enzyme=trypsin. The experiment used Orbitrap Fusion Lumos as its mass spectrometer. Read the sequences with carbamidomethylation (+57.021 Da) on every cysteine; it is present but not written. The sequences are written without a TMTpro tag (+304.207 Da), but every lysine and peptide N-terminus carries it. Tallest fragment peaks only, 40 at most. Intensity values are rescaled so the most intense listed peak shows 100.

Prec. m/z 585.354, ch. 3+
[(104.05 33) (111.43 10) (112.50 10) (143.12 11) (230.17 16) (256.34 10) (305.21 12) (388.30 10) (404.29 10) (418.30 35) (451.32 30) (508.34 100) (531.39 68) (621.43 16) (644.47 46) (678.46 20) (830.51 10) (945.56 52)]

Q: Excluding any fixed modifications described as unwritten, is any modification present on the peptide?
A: The answer is no.

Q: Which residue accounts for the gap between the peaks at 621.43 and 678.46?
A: gap=57.03; residue=glycine (G); residue mass=57.02

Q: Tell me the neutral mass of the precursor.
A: From (m/z − 1.00728) × 3 we get 1753.040 Da.

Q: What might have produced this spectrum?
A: LLLADDMGLGK
Est. probability: 99%

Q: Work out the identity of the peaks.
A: 451.32: y1; 508.34: y2; 621.43: y3; 678.46: y4; 418.30: b1; 531.39: b2; 644.47: b3; 945.56: b6; 104.05: imm(M); 305.21: whole tag

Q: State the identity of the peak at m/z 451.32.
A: The peak at m/z 451.32 is y1: the last residue (K), charge 1+.